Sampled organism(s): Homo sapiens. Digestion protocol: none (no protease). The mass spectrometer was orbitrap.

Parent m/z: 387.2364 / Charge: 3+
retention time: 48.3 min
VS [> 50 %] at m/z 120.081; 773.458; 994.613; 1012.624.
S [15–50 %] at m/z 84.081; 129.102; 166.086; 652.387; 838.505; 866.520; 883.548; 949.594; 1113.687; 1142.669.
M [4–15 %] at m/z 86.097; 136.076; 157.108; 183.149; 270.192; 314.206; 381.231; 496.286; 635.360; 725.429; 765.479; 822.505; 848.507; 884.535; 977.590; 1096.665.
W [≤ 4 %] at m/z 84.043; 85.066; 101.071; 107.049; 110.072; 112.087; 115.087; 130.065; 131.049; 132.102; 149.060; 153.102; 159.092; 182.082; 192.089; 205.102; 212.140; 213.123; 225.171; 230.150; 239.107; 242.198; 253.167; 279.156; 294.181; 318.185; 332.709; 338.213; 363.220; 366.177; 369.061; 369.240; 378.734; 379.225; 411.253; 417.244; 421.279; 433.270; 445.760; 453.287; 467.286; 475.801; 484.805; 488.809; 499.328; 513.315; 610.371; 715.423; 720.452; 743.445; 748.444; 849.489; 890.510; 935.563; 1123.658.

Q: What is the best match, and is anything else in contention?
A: RLPERITKF
Conf.: 0.85
Alternatives: RLPERLTKF (0.10)
I/L variants: identical fragment masses.

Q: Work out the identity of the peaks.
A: 84.043 imm E-H2O, 84.081 imm K-NH3, 86.097 imm L/I, 112.087 imm R-NH3, 120.081 imm F, 166.086 y1, 212.140 int TK-H2O, 230.150 int TK, 242.198 a2, 253.167 b2-NH3, 270.192 b2, 294.181 y2, 318.185 b5-NH3^2, 332.709 y5^2, 381.231 prec-H2O^3, 445.760 y7^2, 488.809 b8-H2O^2, 496.286 b4, 635.360 b5-NH3, 652.387 b5, 725.429 int PERITK, 748.444 b6-NH3, 765.479 b6, 848.507 b7-H2O, 849.489 b7-NH3, 866.520 b7, 890.510 y7, 977.590 b8-NH3, 994.613 b8

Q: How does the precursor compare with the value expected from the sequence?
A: That is an error of 0.0 ppm, since the calculated m/z is 387.2364.

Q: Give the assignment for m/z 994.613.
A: The peak at m/z 994.613 is assigned to b8, which represents the first 8 residues (RLPERITK), charge 1+.

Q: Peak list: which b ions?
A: b2, b4, b5, b6, b7 and b8.

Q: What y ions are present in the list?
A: y1, y2, y5 and y7.